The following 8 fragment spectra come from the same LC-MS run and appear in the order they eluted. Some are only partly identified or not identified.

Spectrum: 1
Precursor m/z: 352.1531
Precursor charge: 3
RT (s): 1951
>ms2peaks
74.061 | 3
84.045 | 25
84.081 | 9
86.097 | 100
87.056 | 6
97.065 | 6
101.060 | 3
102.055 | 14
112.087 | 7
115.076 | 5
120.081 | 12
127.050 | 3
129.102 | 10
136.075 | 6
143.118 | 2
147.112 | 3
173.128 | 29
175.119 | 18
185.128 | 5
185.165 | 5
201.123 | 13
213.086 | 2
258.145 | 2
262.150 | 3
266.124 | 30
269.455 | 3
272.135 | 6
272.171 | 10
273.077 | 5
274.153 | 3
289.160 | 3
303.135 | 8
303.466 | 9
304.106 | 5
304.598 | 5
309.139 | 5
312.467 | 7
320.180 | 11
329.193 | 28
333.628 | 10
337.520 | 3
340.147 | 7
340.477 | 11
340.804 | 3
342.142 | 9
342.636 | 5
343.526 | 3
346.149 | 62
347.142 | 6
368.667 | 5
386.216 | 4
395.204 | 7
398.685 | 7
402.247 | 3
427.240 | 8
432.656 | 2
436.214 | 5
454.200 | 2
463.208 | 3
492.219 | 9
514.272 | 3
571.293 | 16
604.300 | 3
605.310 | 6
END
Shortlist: {"EEINELNR, carrying a calcium ion in place of two protons (+37.947 Da) at an undetermined site": "60%", "something else": "40%"}
Assigned peaks: L/I immonium = 86.10, p-18^3 = 346.15, y6^3 = 266.12, E-18 immonium = 84.05, y1 = 175.12, a1 = 102.06, y5-17^2 = 333.63, y5^2 = 342.14, R-17 immonium = 112.09, y6^2 = 398.69, N immonium = 87.06, y2-17 = 272.14, y7^3 = 309.14, y7^2 = 463.21, y2 = 289.16, y3 = 402.25, y7-18^2 = 454.20

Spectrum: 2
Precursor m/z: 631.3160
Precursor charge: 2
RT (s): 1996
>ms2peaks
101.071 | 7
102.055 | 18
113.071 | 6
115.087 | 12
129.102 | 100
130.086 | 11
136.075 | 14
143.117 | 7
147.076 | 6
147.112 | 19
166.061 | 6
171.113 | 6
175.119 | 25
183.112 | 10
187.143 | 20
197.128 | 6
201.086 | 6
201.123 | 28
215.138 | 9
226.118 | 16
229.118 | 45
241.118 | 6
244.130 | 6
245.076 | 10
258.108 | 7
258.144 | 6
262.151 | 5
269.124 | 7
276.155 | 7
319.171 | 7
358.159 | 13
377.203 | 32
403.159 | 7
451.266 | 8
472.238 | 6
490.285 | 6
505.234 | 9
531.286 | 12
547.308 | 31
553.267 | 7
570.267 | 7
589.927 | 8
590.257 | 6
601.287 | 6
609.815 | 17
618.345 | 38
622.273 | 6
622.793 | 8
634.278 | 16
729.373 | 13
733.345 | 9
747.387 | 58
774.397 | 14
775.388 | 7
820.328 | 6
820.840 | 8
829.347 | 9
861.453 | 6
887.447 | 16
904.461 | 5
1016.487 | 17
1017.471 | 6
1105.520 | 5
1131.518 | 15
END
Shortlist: {"LDER(+0.98)EAGITEK": "90%"}
Modified residues: citrullination on R4; Elemental formula: C52H88N14O22; Error: -1.8 ppm; Explained intensity: 62%; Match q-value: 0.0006; Taxon: Homo sapiens
Assigned peaks: y1-18 = 129.10, y7 = 747.39, b2 = 229.12, y6 = 618.35, y3 = 377.20, y5 = 547.31, a2 = 201.12, int IT-28 = 187.14, y1 = 147.11, E immonium = 102.06, y9-17 = 1016.49, y8-17 = 887.45, y10-17 = 1131.52, y7-18 = 729.37, b3 = 358.16, y1-17 = 130.09, int DE = 245.08, int IT = 215.14, int GI-28 = 143.12, y2 = 276.16, int EAG = 258.11, y2-18 = 258.14, int EA = 201.09, y4 = 490.29, int GI = 171.11, int IT-18 = 197.13

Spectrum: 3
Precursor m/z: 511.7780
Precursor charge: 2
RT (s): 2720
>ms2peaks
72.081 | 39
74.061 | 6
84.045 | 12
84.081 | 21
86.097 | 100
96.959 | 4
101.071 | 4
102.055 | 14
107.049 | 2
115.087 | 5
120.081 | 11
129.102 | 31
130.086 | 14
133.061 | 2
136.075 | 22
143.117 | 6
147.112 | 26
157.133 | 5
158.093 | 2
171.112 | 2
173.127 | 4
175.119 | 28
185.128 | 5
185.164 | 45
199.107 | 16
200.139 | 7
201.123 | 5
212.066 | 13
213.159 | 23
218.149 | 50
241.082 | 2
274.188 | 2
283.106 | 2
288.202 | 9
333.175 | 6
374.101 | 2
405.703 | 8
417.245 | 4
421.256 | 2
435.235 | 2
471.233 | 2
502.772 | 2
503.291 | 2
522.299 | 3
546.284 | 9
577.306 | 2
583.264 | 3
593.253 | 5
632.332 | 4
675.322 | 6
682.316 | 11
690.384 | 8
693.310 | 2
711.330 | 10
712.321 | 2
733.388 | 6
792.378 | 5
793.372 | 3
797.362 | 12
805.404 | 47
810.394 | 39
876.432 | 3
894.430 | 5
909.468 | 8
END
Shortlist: {"LVVEIDNAK and a sodium ion in place of a proton (+21.982 Da), position not fixed by the fragments": "85%", "LVVEINDAK, carrying a sodium ion in place of a proton (+21.982 Da) at an undetermined site": "5%"}
The order of two neighbouring residues is in doubt.
Taxon: Homo sapiens
Assigned peaks, assuming the first: L/I immonium = 86.10, y2 = 218.15, b7 = 805.40, a2 = 185.16, V immonium = 72.08, y7 = 810.39, y1-18 = 129.10, y1 = 147.11, b2 = 213.16, K-17 immonium = 84.08, y1-17 = 130.09, y6 = 711.33, y8 = 909.47, y7^2 = 405.70, y2-18 = 200.14, y7-18 = 792.38, y2-17 = 201.12, y7-17 = 793.37, p-18^2 = 502.77, y6-18 = 693.31

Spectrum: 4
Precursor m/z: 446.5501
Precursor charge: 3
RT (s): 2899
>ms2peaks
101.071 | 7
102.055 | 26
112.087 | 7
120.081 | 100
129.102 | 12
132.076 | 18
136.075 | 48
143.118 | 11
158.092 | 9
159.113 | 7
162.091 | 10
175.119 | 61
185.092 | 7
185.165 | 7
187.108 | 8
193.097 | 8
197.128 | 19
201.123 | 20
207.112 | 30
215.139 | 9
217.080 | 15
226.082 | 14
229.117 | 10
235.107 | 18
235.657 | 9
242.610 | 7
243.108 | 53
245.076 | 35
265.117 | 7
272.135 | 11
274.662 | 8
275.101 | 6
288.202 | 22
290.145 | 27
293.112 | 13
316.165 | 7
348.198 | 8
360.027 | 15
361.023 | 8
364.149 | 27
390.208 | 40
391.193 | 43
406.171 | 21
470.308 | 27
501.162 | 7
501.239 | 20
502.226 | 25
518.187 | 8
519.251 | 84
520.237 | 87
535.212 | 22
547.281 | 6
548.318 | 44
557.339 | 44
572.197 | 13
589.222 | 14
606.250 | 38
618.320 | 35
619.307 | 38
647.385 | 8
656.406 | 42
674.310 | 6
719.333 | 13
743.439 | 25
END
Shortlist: {"NQYEALVETN(+0.98)R": "95%"}
Modified residues: deamidation on N10; Elemental formula: C56H88N16O22; Error: +1.9 ppm; Explained intensity: 41%; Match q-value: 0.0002; Taxon: Homo sapiens
Assigned peaks: y4 = 520.24, y1 = 175.12, b2 = 243.11, Y immonium = 136.08, y3 = 391.19, b5 = 606.25, y5 = 619.31, int YEA = 364.15, y2 = 290.15, E immonium = 102.06, y4-18 = 502.23, b4 = 535.21, b3 = 406.17, b5-17 = 589.22, b2-17 = 226.08, b6 = 719.33, y2-18 = 272.14, y1-17 = 158.09, b4-17 = 518.19, R-17 immonium = 112.09, Q immonium = 101.07

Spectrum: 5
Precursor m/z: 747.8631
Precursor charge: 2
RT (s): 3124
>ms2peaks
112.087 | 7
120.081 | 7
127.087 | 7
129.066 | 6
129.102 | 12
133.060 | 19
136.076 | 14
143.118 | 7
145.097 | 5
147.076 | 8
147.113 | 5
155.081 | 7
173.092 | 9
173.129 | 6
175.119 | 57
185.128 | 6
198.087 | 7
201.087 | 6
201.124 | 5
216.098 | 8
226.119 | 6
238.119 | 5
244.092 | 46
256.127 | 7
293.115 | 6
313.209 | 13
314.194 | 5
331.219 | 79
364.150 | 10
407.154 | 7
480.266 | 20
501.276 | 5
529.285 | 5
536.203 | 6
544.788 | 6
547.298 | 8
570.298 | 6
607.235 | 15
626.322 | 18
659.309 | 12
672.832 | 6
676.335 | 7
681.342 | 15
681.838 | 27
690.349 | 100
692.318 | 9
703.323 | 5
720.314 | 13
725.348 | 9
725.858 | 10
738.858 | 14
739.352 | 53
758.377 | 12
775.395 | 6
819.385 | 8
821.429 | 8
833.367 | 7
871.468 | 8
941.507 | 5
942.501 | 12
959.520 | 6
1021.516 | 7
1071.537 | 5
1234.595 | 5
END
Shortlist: {"N(+0.98)QYEALVETN(+0.98)RR": "98%"}
Modified residues: deamidation on N1 and deamidation on N10; Elemental formula: C62H99N19O24; Error: +0.4 ppm; Explained intensity: 78%; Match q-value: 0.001; Taxon: Homo sapiens
Assigned peaks: y11^2 = 690.35, y2 = 331.22, y1 = 175.12, p-17^2 = 739.35, b2 = 244.09, y11-17^2 = 681.84, y8^2 = 480.27, y10^2 = 626.32, y11-18^2 = 681.34, b5 = 607.24, p-18^2 = 738.86, Y immonium = 136.08, b6 = 720.31, y2-18 = 313.21, y5-17 = 659.31, y6-17 = 758.38, y8-17 = 942.50, int YEA = 364.15, a6 = 692.32, int EA-28 = 173.09, y4 = 547.30, y7-17 = 871.47, b7 = 819.39, a2 = 216.10, R-17 immonium = 112.09, y5 = 676.34, b3 = 407.15, int YE = 293.12, int EA = 201.09, b4 = 536.20, y6 = 775.40, y9^2 = 544.79, int AL = 185.13, y8 = 959.52, y8-18 = 941.51, y10-17 = 1234.60, y9-17 = 1071.54, y4-18 = 529.29, y2-17 = 314.19

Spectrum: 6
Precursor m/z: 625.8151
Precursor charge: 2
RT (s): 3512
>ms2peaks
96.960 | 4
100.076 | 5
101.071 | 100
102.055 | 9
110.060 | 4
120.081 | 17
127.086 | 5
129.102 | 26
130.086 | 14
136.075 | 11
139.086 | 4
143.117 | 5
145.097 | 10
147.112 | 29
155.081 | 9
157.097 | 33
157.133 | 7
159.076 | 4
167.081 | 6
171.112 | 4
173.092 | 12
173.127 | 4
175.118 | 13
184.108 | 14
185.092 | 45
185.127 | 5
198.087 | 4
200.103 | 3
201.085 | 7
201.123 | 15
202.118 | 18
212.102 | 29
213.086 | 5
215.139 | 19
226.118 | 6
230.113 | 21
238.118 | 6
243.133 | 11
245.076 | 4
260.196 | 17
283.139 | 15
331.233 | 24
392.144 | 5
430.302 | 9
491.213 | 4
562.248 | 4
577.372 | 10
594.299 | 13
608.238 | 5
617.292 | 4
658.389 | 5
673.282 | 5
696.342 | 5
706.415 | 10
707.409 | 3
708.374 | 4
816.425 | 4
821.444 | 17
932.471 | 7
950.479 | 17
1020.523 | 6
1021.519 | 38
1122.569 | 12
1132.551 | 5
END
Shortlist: {"KD(+57.02)GADFAKWR": "35%", "something else": "65%"}
Assigned peaks: F immonium = 120.08, y8 = 950.48, b2-18 = 283.14, y1 = 175.12, y8-18 = 932.47, b6-18 = 673.28, y5 = 707.41

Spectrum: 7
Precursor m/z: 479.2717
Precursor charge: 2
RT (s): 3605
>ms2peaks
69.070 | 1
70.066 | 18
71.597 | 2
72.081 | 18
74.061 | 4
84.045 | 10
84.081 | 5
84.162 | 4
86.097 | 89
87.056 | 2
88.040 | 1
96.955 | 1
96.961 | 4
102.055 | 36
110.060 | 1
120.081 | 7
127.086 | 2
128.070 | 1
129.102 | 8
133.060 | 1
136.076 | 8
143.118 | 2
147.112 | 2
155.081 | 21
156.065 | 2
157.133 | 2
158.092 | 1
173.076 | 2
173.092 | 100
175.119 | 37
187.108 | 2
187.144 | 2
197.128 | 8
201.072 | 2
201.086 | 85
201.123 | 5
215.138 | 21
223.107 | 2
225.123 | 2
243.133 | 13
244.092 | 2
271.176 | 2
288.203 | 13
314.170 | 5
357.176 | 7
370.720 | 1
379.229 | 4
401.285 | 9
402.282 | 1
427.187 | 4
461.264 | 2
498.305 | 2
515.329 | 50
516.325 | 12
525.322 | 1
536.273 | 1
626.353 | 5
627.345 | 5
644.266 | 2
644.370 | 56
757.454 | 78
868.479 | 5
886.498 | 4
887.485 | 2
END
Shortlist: {"AELENLIR": "99%"}
Modified residues: none; Elemental formula: C41H72N12O14; Error: -0.3 ppm; Explained intensity: 79%; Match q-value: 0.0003
Assigned peaks: a2 = 173.09, L/I immonium = 86.10, b2 = 201.09, y6 = 757.45, y5 = 644.37, y4 = 515.33, y1 = 175.12, E immonium = 102.06, int EL-28 = 215.14, int EL = 243.13, y2 = 288.20, E-18 immonium = 84.05, y3 = 401.29, int LEN = 357.18, y7-18 = 868.48, b3 = 314.17, y5-17 = 627.35, y7 = 886.50, y6^2 = 379.23, int EL-18 = 225.12, y2-17 = 271.18, int EN = 244.09, y4-17 = 498.31, N immonium = 87.06, y1-17 = 158.09, y6-17^2 = 370.72

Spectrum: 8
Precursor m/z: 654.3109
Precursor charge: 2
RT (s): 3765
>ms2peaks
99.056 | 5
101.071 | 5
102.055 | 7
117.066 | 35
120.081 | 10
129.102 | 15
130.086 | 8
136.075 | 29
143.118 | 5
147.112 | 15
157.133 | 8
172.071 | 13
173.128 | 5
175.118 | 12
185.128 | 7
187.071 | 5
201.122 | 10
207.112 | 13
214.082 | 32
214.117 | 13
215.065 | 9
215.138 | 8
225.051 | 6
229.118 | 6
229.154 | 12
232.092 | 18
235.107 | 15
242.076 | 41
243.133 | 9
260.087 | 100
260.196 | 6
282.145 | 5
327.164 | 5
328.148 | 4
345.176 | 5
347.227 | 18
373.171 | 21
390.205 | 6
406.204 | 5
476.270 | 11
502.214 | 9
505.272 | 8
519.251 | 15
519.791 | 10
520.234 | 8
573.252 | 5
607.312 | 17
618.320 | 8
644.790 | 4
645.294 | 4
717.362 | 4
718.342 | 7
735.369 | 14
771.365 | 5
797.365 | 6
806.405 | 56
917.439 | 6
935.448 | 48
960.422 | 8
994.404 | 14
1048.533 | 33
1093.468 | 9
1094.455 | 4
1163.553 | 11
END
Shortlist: {"(+57.02)-SDLEAQMESLK": "90%"}
Modified residues: carbamidomethylation on the N-terminus; Elemental formula: C53H90N14O22S; Error: -0.2 ppm; Explained intensity: 63%; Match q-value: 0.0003; Taxon: Homo sapiens
Assigned peaks: b2 = 260.09, y7 = 806.41, y8 = 935.45, b2-18 = 242.08, a1 = 117.07, y9 = 1048.53, b3 = 373.17, a2 = 232.09, y3 = 347.23, y5 = 607.31, y1-18 = 129.10, y1 = 147.11, y6 = 735.37, y4 = 476.27, y10 = 1163.55, int SL = 201.12, int LE = 243.13, b4 = 502.21, int LE-28 = 215.14, y1-17 = 130.09, E immonium = 102.06, y6-17 = 718.34, y2 = 260.20, y8-18 = 917.44, int DL = 229.12, int SL-28 = 173.13, a3 = 345.18, b5 = 573.25, Q immonium = 101.07, y6-18 = 717.36

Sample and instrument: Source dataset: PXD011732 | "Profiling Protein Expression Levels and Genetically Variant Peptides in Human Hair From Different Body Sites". Species sampled: Homo sapiens. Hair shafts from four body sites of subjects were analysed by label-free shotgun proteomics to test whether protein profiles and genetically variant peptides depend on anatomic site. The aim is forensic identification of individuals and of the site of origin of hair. Digestion of the proteins employed trypsin. Acquired on Q Exactive with HCD.